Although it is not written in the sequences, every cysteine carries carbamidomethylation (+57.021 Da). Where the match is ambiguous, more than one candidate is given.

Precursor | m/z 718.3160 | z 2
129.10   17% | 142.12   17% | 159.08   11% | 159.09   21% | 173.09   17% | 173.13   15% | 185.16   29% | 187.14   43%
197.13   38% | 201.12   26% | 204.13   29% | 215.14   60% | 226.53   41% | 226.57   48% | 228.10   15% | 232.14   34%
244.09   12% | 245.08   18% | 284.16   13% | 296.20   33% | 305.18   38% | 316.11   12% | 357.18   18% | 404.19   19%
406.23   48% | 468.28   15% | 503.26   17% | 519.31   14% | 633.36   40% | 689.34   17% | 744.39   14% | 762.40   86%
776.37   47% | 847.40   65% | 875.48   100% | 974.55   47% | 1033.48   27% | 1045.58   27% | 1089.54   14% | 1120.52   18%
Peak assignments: 232.14: y2 +GR, 404.19: y4 +GD, 503.26: y5 +V, 689.34: y6 +W, 776.37: y7 +S, 847.40: y8 +A, 1033.48: y9 +W, 1120.52: y10 +S, 245.08: b2 +ED, 316.11: b3 +A, 159.09: imm(W)
Candidate: EDASWASWVGDGR
Certainty: almost certain, 99%
Other possibilities: -
PTMs: none
Molecular formula: C62H86N18O22
Share of listed intensity explained: 24%
Backbone bonds with an ion: 9 of 12
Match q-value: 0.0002
Order not shown by the fragments: E1-D2, G10-D11, G12-R13

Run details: Species of origin: Fomitopsis pinicola. Peptides were produced with trypsin as the protease. Source instrument: Orbitrap Exploris 480.